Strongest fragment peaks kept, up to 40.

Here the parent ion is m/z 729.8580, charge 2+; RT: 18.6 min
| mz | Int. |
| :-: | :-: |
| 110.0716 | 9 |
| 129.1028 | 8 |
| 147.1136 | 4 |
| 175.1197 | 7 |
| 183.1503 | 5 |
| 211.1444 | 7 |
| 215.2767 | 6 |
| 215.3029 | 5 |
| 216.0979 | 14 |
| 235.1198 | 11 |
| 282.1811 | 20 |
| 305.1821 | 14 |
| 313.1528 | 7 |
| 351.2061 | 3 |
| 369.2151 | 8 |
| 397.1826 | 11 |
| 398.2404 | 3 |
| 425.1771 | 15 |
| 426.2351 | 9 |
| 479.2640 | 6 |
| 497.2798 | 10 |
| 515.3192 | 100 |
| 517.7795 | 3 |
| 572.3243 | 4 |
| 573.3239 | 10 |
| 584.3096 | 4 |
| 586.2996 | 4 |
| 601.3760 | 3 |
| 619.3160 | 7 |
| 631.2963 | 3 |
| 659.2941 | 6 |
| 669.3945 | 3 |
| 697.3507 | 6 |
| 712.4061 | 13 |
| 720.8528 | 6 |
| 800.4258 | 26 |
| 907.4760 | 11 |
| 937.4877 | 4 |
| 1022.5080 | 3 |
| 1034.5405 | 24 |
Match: ATDHPHPSTPATAR
Conf.: very likely, 90%
PTMs: none | Theoretical neutral mass: 1457.7011 Da | Mass error: +0.2 ppm | Matched intensity: 31% | Bonds covered: 5 of 13 | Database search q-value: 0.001 | Organism: Mus musculus | Neutral mass: 1457.701 Da | Residues whose order the peaks leave open: A1-D3, P7-A13
Ions assigned:
  110.0716 immonium H
  175.1197 y1
  397.1826 a4
  425.1771 b4
  497.2798 y5-H2O
  517.7795 y10 2+
  586.2996 y11 2+
  631.2963 a6
  659.2941 b6
  720.8528 precursor-H2O 2+
  800.4258 y8
  937.4877 y9
  1034.5405 y10

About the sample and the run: Sample origin: Mus musculus. The sample: material: nuclear extract; extract: GFP-trap immunoprecipitate. Digestion enzyme: trypsin. Fragment spectra were generated by HCD and measured on Q Exactive HF-X.